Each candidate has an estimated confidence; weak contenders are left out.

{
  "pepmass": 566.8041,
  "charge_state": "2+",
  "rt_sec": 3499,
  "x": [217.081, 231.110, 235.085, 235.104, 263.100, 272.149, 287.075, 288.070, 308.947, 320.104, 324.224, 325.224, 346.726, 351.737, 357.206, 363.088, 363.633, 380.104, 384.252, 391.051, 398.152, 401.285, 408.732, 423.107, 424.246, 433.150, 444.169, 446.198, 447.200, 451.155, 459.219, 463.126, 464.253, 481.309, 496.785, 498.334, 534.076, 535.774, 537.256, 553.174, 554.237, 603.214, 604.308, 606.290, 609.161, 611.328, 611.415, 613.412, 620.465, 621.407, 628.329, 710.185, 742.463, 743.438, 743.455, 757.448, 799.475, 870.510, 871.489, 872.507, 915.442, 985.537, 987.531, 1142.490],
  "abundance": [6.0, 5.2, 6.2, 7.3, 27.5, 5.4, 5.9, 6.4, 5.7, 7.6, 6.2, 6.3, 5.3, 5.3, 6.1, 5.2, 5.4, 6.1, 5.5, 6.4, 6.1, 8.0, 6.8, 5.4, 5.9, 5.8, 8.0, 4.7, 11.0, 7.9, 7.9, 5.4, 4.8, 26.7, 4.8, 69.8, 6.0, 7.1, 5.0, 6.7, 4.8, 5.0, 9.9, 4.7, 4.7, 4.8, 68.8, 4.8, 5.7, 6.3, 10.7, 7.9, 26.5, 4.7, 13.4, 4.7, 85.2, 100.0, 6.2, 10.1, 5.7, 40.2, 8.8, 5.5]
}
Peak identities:
m/z 401.285: y3
m/z 498.334: y4
m/z 611.415: y5
m/z 742.463: y6
m/z 799.475: y7
m/z 870.510: y8
m/z 985.537: y9
m/z 263.100: b2
m/z 384.252: y3-NH3
m/z 481.309: y4-NH3
m/z 235.104: a2
m/z 324.224: internal-LPL
First choice: FDAGMLPLIR
Probability: 0.99
Chemical formula: C52H85N13O13S
Error: -15.4 ppm
Bonds covered: 7 of 9
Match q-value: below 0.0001
Precursor neutral mass: 1131.594 Da
Order taken from the database: L8-R10

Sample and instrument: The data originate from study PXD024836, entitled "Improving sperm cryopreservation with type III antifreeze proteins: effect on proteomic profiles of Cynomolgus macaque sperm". Conditions of this sample: organism: Macaca fascicularis; material: sperm. Proteolysis: trypsin. Which instrument? timsTOF Pro.